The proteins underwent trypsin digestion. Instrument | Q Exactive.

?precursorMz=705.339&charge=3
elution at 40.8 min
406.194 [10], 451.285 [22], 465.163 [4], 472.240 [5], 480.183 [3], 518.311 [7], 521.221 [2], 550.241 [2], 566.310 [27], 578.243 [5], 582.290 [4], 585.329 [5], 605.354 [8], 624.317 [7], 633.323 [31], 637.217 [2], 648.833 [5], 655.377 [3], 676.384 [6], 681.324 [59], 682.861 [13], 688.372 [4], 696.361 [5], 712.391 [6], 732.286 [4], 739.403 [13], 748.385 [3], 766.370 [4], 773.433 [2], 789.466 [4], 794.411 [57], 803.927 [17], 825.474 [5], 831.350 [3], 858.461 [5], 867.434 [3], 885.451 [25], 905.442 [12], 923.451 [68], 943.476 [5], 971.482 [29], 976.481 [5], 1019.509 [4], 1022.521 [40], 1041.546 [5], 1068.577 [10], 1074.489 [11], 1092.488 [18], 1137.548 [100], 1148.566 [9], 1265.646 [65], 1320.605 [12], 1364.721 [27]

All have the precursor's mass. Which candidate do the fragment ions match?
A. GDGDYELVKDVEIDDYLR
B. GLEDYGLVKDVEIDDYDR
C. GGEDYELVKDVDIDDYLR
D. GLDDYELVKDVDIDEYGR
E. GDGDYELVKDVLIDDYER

A, GDGDYELVKDVEIDDYLR. Series b and y, matched ions: 16 for A, 1 for B, 3 for C, 3 for D and 13 for E.

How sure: 99%
Matched peaks: 1137.548 is y(9), 923.451 is y(7), 1265.646 is y(10), 681.324 is y(5), 794.411 is y(6), 1022.521 is y(8), 633.323 is y(10)^2+, 971.482 is y(16)^2+, 1364.721 is y(11), 885.451 is y(14)^2+, 1092.488 is b(10), 803.927 is y(13)^2+, 682.861 is y(11)^2+, 739.403 is y(12)^2+, 905.442 is y(7)-H2O, 1320.605 is b(12), 1074.489 is b(10)-H2O, 624.317 is y(10)-H2O^2+, 472.240 is int(KDVE), 465.163 is int(GDYE), 732.286 is b(7)-H2O, 831.350 is b(8)-H2O, 637.217 is b(6)